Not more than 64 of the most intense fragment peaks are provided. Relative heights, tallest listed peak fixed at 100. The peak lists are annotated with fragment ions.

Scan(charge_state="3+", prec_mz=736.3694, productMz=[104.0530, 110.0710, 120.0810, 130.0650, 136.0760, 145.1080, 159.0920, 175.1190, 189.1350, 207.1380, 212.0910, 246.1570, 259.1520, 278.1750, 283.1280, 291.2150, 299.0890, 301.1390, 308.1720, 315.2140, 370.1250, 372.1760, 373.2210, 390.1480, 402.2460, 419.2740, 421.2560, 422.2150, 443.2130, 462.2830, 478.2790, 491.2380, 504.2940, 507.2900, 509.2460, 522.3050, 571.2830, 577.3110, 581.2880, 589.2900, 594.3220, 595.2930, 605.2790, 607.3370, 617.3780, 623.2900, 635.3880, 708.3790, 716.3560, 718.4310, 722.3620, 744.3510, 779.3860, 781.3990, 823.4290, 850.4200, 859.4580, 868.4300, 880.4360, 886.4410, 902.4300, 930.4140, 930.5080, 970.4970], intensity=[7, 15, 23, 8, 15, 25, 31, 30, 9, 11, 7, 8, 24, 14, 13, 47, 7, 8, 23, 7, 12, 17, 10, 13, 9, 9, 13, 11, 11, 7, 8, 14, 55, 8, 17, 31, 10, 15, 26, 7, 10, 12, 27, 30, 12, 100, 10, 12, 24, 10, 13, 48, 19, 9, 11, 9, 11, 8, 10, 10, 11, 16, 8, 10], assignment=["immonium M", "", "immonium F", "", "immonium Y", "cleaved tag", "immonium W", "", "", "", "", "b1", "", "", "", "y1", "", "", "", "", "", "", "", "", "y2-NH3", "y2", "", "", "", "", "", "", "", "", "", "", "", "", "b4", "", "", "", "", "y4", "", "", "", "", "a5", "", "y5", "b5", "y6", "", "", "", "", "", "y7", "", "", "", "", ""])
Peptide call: [iTRAQ4plex]-TFMGYWIVGQTGN[Deamidated]GMQK[iTRAQ4plex] - confident
Modified residues: an iTRAQ 4-plex tag on the N-terminus, deamidation on N13 and an iTRAQ 4-plex tag on K17
Theoretical neutral mass: 2206.0795 Da
Explained intensity: 32%
Species: Mus musculus

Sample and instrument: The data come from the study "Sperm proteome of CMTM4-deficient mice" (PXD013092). Species sampled: Mus musculus. Sample conditions: material: sperm; itraq mix: Cmtm4 knockout and wild type. The proteins were cleaved with trypsin. Recorded on Q Exactive.